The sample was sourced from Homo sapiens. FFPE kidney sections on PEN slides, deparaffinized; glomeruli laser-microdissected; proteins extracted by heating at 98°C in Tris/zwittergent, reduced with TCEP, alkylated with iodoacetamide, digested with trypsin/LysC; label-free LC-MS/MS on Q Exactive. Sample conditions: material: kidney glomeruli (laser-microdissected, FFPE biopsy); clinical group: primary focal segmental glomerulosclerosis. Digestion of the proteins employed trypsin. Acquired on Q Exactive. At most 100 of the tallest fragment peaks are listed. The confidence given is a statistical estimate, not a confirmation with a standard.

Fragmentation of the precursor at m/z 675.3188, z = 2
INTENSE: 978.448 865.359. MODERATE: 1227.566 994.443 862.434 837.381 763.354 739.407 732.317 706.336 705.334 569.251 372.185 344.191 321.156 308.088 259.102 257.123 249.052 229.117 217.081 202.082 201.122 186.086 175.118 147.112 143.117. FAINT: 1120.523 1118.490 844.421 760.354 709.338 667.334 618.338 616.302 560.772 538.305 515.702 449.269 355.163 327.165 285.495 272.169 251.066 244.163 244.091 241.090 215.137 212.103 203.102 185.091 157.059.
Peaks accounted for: 147.11 y1; 321.16 y2; 705.33 y7; 865.36 y8; 978.45 y9; 202.08 b2; 259.10 b3; 372.19 b4; 241.09 b3-H2O; 355.16 b4-NH3; 344.19 a4
Assignment: SNGLIC(cam)GGNGVC(pam)K
Estimated probability: 0.90
Elemental formula: C53H92N18O19S2
Precursor mass error: +0.2 ppm
Explained intensity: 45%
Cleavages seen: 7 of 12
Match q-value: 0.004
Source protein: Integrin beta-1 (ITGB1, P05556)
Organism: Homo sapiens
Observed mass: 1348.623 Da